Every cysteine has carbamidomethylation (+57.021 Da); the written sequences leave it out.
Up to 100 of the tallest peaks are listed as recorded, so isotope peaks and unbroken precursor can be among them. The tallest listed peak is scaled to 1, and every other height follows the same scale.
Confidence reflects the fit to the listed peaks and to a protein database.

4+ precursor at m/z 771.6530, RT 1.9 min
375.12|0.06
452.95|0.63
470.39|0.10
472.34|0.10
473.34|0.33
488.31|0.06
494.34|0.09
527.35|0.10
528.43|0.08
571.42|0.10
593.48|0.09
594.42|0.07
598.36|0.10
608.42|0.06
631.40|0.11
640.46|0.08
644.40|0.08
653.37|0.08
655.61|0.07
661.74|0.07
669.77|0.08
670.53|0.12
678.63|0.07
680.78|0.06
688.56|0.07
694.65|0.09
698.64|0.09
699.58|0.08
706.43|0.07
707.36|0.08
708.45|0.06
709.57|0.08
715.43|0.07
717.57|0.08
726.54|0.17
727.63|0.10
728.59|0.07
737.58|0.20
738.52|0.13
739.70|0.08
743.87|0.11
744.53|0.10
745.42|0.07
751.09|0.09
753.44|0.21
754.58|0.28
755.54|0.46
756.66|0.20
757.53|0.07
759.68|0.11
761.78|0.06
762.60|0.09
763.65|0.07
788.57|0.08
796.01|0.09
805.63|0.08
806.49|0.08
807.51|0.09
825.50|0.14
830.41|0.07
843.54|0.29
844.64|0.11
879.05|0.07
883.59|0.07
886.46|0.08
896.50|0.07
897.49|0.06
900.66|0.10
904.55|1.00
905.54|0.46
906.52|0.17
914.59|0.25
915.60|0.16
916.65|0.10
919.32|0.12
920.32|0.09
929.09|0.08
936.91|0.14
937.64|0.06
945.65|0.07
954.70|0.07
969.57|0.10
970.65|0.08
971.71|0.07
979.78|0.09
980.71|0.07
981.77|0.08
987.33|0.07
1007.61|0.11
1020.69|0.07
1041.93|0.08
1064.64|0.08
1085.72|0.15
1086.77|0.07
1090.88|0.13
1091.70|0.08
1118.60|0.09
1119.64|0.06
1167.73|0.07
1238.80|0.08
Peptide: DTGTIEIIAPLSGEIVNIEDVPDVVFAEK 90%
Modifications: none
Elemental formula: C138H223N31O48
Calculated mass: 3082.5962 Da
Mass error: -4.3 ppm
Explained intensity: 39%
Bond coverage: 12 of 28
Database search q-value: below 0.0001
Neutral mass: 3082.583 Da
Ion assignments:
- y4, 494.34
- y5, 593.48
- y7, 807.51
- y8, 904.55
- y8^2, 452.95
- y10, 1118.60
- y20^2, 1085.72
- b4, 375.12
- b5, 488.31
- b8, 843.54
- b9, 914.59
- b15^2, 755.54
- b16^2, 805.63
- b18^2, 919.32
- b21^2, 1090.88
- b5-H2O, 470.39
- b8-H2O, 825.50
- b9-H2O, 896.50
- b8 iso1, 844.64
- y8 iso1, 905.54
- b9 iso1, 915.60
- y10 iso1, 1119.64

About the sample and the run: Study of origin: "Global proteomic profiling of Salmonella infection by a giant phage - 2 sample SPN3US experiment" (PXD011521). Cleaved with trypsin. Data were collected on LTQ Orbitrap Velos. Low-resolution MS/MS; allow 0.5 m/z on fragment masses.